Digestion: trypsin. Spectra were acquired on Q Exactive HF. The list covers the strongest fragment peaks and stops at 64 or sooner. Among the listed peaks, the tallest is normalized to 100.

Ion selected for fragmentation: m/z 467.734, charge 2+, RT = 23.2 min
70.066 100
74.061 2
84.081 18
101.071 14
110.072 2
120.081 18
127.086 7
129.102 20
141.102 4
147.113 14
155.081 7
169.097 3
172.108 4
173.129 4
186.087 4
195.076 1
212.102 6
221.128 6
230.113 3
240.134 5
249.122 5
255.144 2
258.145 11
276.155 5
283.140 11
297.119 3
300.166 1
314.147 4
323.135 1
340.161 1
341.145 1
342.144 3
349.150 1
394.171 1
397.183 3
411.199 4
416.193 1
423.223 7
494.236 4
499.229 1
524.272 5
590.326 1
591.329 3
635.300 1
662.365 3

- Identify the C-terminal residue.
  Lysine, K.

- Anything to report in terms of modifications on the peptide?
  No.

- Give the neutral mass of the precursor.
  933.453 Da, found by subtracting 1.00728 from the m/z and multiplying the difference by 2.

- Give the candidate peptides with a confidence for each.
  1) PGQQTFEK, 99%

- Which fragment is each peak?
  70.066 = P immonium, 74.061 = T immonium, 84.081 = K-NH3 immonium, 101.071 = Q immonium, 120.081 = F immonium, 127.086 = a2, 129.102 = y1-H2O, 147.113 = y1, 155.081 = b2, 186.087 = GQ internal, 212.102 = QT-H2O internal, 221.128 = TF-CO internal, 230.113 = QT internal, 249.122 = TF internal, 255.144 = a3, 258.145 = y2-H2O, 276.155 = y2, 283.140 = b3, 314.147 = GQQ internal, 394.171 = b4-NH3, 411.199 = b4, 423.223 = y3, 494.236 = b5-H2O, 524.272 = y4, 635.300 = y5-NH3

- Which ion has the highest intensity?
  m/z 70.066 represents P immonium, namely the immonium ion of proline.

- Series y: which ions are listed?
  y1, y2, y3 and y4.